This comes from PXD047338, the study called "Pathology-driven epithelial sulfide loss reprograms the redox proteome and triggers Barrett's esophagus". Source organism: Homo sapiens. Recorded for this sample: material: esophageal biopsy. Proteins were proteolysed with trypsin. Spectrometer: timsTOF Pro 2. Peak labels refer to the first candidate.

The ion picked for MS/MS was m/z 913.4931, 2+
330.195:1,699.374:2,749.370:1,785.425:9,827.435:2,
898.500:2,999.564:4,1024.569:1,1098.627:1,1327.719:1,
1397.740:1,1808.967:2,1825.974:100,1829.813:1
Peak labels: 785.425 (y(7)) | 898.500 (y(8) +L) | 999.564 (y(9) +T) | 1098.627 (y(10) +V) | 1397.740 (y(13) +ANN) | 699.374 (y(13)++) | 827.435 (b(8)) | 1825.974 (precursor)
ID: SELVANNVTLPAGEQRK
Assignment confidence: strong
Alternative assignments: none
Modifications: none
Theoretical neutral mass: 1824.9694 Da
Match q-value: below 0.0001
Protein's organism: Homo sapiens
Neutral mass: 1824.972 Da
Stretches of unproven order: S1-V4, A5-N7, P11-K17